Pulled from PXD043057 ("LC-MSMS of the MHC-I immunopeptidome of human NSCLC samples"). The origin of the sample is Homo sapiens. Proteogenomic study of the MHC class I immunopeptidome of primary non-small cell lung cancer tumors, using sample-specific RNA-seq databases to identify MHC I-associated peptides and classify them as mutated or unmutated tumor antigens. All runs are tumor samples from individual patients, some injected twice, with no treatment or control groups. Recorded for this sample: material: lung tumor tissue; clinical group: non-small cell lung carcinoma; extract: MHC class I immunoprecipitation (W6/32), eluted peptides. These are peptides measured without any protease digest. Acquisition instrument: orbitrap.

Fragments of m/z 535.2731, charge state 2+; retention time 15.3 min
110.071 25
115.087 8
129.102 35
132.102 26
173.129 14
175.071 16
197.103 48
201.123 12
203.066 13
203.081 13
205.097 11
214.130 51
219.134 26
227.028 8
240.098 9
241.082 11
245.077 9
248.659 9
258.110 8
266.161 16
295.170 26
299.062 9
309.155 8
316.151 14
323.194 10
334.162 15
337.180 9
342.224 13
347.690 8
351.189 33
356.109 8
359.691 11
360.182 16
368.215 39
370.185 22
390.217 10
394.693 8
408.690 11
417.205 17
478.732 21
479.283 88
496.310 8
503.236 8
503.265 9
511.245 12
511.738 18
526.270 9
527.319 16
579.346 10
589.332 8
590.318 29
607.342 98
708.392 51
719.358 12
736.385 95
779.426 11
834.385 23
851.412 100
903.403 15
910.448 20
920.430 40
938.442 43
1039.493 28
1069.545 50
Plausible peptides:
#1 GRHKQEDSL 99%
Modifications: none
Chemical formula: C43H72N16O16
Calculated mass: 1068.5312 Da
Mass error: +0.4 ppm
Species: Homo sapiens
Observed mass: 1068.532 Da
Order not shown by the fragments: G1-R2
Interpreted peaks: 110.071 (imm. H) | 132.102 (y1) | 175.071 (internal-DS-28) | 197.103 (b2-17) | 201.123 (y2-18) | 203.066 (internal-DS) | 214.130 (b2) | 219.134 (y2) | 240.098 (internal-QE-18) | 245.077 (internal-ED) | 258.110 (internal-QE) | 266.161 (internal-HK) | 295.170 (b5-18(2+)) | 316.151 (y3-18) | 323.194 (a3) | 334.162 (y3) | 351.189 (b3) | 359.691 (b6-18(2+)) | 360.182 (y6(2+)) | 417.205 (b7-18(2+)) | 479.283 (b4) | 526.270 (parent-18(2+)) | 579.346 (a5) | 589.332 (b5-18) | 590.318 (b5-17) | 607.342 (b5) | 708.392 (a6) | 719.358 (y6) | 736.385 (b6) | 834.385 (b7-17) | 851.412 (b7) | 910.448 (a8) | 920.430 (b8-18) | 938.442 (b8) | 1069.545 (parent)